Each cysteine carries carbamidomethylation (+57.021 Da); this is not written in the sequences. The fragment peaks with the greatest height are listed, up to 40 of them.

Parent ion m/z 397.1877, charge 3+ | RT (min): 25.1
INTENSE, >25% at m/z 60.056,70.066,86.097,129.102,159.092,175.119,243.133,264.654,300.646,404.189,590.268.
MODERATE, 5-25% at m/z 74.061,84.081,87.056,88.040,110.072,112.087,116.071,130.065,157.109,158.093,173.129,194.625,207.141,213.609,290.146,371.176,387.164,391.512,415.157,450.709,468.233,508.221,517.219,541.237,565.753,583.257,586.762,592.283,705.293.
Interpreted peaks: y1 175.119; y2 290.146; y3 404.189; y4 590.268; y5 705.293; b2 2+ 157.109; b4 2+ 243.133; b5 2+ 300.646; b7 2+ 450.709; b8 2+ 508.221; y1-NH3 158.093; y3-NH3 387.164; b4-NH3 468.233; b5-NH3 583.257; p-NH3 3+ 391.512; immonium N 87.056; immonium D 88.040; immonium R-NH3 112.087; immonium W 159.092
Peptide call: RRGDDWNDR
Assignment confidence: 99%
Mods: none | Formula: C47H72N20O17 | Monoisotopic mass: 1188.5384 Da | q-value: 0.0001 | Species: Homo sapiens | Neutral mass: 1188.541 Da | Order taken from the database: G3-D4

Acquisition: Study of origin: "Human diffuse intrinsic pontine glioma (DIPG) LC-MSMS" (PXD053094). organism=Homo sapiens. Digested with trypsin. The instrument was Q Exactive HF, and the fragmentation method was HCD.